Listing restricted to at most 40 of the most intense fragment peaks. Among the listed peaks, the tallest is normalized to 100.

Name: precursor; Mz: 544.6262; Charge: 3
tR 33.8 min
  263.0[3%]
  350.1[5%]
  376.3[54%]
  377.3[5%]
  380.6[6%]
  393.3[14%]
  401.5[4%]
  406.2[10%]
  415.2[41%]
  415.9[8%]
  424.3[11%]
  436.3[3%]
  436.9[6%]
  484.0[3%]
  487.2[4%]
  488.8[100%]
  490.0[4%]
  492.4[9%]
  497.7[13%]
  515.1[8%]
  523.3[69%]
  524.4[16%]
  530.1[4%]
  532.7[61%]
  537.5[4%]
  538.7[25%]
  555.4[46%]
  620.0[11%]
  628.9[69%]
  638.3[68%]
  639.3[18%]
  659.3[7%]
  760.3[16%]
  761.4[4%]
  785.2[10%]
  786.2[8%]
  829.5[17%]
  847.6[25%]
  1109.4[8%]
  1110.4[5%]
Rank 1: (+229.16)-ATQETSFDFK(+229.16)
How sure: secure, 99%
Competing matches: none close
Modifications: a TMT 6/10/11-plex tag on the N-terminus and a TMT 6/10/11-plex tag on K10
Theoretical neutral mass: 1630.8608 Da
Intensity explained: 82%
Bond coverage: 7 of 9
Source protein: Nucleolus and neural progenitor protein (NEPRO, Q6NW34)
Position in protein: 323-332
Neutral mass: 1630.857 Da
Annotated peaks:
  263.0[3%] (?)
  350.1[5%] (?)
  376.3[54%] (y1)
  377.3[5%] (y1 isotope)
  380.6[6%] (b5²⁺)
  393.3[14%] (y4²⁺)
  401.5[4%] (?)
  406.2[10%] (?)
  415.2[41%] (b6-H2O²⁺)
  415.9[8%] (?)
  424.3[11%] (b6²⁺)
  436.3[3%] (?)
  436.9[6%] (y5²⁺)
  484.0[3%] (?)
  487.2[4%] (y6²⁺)
  488.8[100%] (b7-H2O²⁺)
  490.0[4%] (?)
  492.4[9%] (?)
  497.7[13%] (b7²⁺)
  515.1[8%] (?)
  523.3[69%] (y2)
  524.4[16%] (y2 isotope)
  530.1[4%] (b3)
  532.7[61%] (?)
  537.5[4%] (?)
  538.7[25%] (p-H2O³⁺)
  555.4[46%] (b8²⁺)
  620.0[11%] (?)
  628.9[69%] (b9²⁺)
  638.3[68%] (y3)
  639.3[18%] (y3 isotope)
  659.3[7%] (b4)
  760.3[16%] (b5)
  761.4[4%] (b5 isotope)
  785.2[10%] (y4)
  786.2[8%] (?)
  829.5[17%] (b6-H2O)
  847.6[25%] (b6)
  1109.4[8%] (b8)
  1110.4[5%] (b8 isotope)

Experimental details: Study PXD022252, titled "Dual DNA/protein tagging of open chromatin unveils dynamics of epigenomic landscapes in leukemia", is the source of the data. The sample material stems from Homo sapiens. Conditions of this sample: material: nuclear lysate; extract: streptavidin enrichment of biotin-tagged chromatin proteins. The digesting enzyme was trypsin. MS/MS on LTQ Orbitrap, fragmentation by CID. Fragments were measured at unit resolution, so match them within 0.5 m/z.